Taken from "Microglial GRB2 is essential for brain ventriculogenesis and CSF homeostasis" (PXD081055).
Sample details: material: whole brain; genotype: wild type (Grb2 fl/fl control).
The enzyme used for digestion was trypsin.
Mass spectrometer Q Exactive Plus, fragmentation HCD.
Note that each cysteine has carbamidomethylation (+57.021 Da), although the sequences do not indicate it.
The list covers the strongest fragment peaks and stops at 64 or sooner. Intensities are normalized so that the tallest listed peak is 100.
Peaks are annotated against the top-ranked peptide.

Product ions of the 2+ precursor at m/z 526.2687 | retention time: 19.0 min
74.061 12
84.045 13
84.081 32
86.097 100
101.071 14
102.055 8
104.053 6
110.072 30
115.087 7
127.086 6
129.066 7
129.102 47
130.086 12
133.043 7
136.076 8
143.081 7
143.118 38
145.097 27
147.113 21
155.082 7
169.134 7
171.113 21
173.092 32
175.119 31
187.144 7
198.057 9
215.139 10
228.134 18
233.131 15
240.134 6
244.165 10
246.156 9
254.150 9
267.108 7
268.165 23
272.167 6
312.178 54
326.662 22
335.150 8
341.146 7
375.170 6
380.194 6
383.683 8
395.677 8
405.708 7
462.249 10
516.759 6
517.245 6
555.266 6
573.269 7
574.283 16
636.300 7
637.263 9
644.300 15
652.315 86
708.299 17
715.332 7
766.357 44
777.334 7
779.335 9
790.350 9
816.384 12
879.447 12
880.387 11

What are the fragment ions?
y1 = 175.119; y2 = 312.178; y4 = 555.266; y5 = 652.315; y5++ = 326.662; y6 = 766.357; y6++ = 383.683; y7 = 879.447; b2 = 173.092; y6-NH3++ = 375.170; b2-H2O = 155.082; b3-H2O = 268.165; a2 = 145.097; int. TI-CO = 187.144; int. TI = 215.139; int. IN = 228.134; int. PQD = 341.146; T immonium = 74.061; Q-NH3 immonium = 84.045; L/I immonium = 86.097; Q immonium = 101.071; H immonium = 110.072

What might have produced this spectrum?
ATINPQDHR, firm, 99%